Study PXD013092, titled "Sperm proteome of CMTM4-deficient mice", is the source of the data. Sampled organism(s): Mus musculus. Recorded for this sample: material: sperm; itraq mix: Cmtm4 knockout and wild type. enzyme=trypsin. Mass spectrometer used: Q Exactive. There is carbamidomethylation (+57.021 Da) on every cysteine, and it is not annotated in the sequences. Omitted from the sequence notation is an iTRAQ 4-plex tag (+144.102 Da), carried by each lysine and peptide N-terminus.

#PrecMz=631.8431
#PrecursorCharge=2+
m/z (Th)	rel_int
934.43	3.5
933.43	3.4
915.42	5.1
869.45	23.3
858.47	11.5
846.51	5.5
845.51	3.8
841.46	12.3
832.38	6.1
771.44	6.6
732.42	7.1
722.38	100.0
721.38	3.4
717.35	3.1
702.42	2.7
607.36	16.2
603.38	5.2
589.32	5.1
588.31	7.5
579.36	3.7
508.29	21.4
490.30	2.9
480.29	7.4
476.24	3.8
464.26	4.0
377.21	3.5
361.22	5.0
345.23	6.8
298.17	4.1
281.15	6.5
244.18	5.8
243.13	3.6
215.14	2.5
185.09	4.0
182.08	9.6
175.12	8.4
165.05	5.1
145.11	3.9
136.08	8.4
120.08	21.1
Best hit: VTYVDFLVY [99%]
Modifications: only the fixed ones; Elemental formula: C60[13C]3H91N10[15N]O16; Theoretical neutral mass: 1261.6716 Da; Intensity explained: 66%; Bonds covered: 8 of 8; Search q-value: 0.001; Neutral mass: 1261.672 Da; Peptide ends: one end was not made by the enzyme; Order not shown by the fragments: none
Fragment matches: b5 = 722.38, b6 = 869.45, b3 = 508.29, Imm-F = 120.08, b4 = 607.36, a6 = 841.46, y1 = 182.08, Imm-Y = 136.08, a3 = 480.29, b2 = 345.23, y2 = 281.15, b1 = 244.18, tag ion = 145.11, a4 = 579.36